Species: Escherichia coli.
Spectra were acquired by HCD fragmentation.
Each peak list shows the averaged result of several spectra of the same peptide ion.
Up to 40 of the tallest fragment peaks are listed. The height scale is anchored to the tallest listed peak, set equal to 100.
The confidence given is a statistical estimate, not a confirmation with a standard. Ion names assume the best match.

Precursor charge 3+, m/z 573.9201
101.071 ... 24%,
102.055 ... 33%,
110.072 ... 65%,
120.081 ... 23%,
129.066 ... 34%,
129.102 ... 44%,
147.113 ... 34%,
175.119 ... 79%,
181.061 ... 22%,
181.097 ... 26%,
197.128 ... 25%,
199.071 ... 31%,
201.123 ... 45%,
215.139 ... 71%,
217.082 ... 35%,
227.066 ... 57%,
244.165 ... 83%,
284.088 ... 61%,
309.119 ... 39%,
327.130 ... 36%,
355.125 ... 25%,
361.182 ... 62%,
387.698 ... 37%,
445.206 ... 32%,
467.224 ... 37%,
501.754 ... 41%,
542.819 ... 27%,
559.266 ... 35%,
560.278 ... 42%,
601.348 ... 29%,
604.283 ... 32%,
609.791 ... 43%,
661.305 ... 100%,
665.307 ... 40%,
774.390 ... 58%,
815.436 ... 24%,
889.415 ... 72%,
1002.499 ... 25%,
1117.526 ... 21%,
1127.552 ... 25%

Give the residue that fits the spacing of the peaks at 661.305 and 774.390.
Measured gap 113.085 versus residue mass 113.084: a match to leucine or isoleucine (L/I).

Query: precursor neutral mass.
1718.738 Da, found by subtracting 1.00728 from the m/z and multiplying the difference by 3.

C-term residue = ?
It is arginine (R).

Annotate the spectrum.
101.07 [int GA-28], 102.06 [a(1)], 110.07 [imm. H], 129.07 [int GA], 175.12 [y(1)], 217.08 [a(2)], 227.07 [b(2)-18], 284.09 [b(3)-18], 355.13 [b(4)-18], 387.70 [y(6)^2], 467.22 [y(3)], 501.75 [y(8)^2], 559.27 [y(9)^2], 604.28 [y(4)], 609.79 [y(10)^2], 661.31 [y(5)], 665.31 [y(11)-18^2], 774.39 [y(6)], 889.42 [y(7)], 1002.50 [y(8)], 1117.53 [y(9)]

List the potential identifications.
EDGAETDLDLGHYER [very high, 99%]